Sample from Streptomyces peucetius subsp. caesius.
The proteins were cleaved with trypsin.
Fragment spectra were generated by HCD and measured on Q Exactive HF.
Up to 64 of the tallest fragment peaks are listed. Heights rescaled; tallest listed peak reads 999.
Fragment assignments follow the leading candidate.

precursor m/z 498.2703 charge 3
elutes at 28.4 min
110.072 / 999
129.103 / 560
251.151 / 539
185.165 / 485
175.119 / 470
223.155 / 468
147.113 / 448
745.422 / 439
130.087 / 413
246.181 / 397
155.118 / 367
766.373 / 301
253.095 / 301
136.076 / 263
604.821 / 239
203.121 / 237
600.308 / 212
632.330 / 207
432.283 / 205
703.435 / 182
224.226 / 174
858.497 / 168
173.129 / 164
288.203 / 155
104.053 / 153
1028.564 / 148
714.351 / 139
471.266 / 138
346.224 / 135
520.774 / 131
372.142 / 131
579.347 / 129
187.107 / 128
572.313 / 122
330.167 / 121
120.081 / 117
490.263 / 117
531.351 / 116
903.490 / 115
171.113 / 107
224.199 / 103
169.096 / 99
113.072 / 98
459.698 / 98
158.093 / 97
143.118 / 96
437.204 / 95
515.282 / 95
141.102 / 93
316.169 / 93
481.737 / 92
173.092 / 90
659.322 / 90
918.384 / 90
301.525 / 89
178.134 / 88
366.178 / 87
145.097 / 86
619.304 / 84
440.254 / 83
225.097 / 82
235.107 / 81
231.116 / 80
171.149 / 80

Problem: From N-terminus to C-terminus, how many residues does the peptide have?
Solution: A total of 14 residues.

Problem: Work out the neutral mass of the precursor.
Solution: With 1.00728 as the proton mass, (m/z − 1.00728) × 3 = 1491.789 Da.

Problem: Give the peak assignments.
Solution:
147.113,y1 +K
246.181,y2 +V
173.129,y3²⁺ +V
432.283,y4 +S
531.351,y5 +V
703.435,y7 +TA
1028.564,y10 +HGM
659.322,b6
330.167,b6²⁺
129.103,y1-H2O
130.087,y1-NH3
437.204,b8-H2O²⁺
185.165,a2
366.178,LHD internal
104.053,M immonium
110.072,H immonium

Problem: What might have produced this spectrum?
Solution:
1. VLHDHGMTAVSVVK (0.99)

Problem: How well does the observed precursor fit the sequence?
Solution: Expected m/z 498.2695; deviation +1.5 ppm.

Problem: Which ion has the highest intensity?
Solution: m/z 110.072 is labelled H immonium, which refers to the immonium ion of histidine.

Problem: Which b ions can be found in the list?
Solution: b6.